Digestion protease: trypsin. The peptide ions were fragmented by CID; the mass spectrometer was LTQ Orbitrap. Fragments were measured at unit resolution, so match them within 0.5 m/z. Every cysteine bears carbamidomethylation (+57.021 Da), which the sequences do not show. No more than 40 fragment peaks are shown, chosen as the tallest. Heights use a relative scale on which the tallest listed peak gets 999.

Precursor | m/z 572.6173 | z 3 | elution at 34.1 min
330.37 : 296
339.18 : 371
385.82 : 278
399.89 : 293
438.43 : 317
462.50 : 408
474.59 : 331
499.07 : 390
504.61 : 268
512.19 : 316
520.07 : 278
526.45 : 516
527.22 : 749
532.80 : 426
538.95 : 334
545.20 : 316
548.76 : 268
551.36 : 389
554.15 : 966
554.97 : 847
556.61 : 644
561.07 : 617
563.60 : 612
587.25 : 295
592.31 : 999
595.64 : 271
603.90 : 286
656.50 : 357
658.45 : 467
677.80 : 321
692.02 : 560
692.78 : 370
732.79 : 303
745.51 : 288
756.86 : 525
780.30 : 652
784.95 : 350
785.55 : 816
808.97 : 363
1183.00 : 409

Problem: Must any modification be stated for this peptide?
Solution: No modification to report.

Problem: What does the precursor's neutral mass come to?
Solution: The value is 1714.830 Da, the product of (m/z − 1.00728) and 3.

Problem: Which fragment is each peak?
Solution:
462.50,y4
526.45,b4
548.76,b9-NH3^2
587.25,y6-NH3 or y11-H2O^2
592.31,b10^2
756.86,b13^2
785.55,b14^2

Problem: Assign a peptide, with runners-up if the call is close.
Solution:
  SFYKPLFTQAAEEGQ (99%)

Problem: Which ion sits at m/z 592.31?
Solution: That peak, m/z 592.31, is b10^2: the first 10 residues (SFYKPLFTQA), charge 2+.